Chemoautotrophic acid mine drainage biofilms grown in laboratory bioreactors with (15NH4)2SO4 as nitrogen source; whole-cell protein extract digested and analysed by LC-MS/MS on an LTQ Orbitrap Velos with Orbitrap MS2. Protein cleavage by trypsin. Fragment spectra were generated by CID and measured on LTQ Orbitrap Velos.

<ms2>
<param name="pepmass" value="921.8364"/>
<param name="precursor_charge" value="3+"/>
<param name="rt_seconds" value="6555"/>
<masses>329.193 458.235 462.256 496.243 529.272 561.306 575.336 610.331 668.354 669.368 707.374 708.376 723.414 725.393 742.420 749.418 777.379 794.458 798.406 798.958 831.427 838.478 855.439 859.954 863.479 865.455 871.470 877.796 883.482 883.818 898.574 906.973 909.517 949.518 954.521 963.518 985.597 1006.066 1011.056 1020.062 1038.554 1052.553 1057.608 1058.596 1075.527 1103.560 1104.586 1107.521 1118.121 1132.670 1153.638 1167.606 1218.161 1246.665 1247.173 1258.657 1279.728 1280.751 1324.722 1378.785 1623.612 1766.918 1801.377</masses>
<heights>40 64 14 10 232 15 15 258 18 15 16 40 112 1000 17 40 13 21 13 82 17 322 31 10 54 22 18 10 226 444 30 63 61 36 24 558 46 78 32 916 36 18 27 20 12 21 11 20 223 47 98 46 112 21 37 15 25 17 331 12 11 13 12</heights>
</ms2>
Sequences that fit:
  LLYPVKDDIPVMLVEEALPVAEGRP: 99%
Elemental formula: C127H207N29O37S; Theoretical neutral mass: 2762.4928 Da; Mass error: -2.0 ppm; Intensity explained: 74%; Order not fixed by the main ion series: L1-L13, P19-V20
Peak annotations: 329.193: y3, 458.235: y4, 529.272: y5, 610.331: y6-H2O, 669.368: internal-PVMLVE, 725.393: y7, 749.418: b13 2+, 798.958: b14 2+, 838.478: y8, 863.479: b15 2+, 909.517: y9, 954.521: b17-H2O 2+, 963.518: b17 2+, 1011.056: b18-H2O 2+, 1020.062: b18 2+, 1038.554: y10, 1118.121: b20 2+, 1153.638: b21 2+, 1167.606: y11, 1218.161: b22 2+, 1246.665: b23 2+, 1247.173: b23 2+ 13C, 1324.722: b24 2+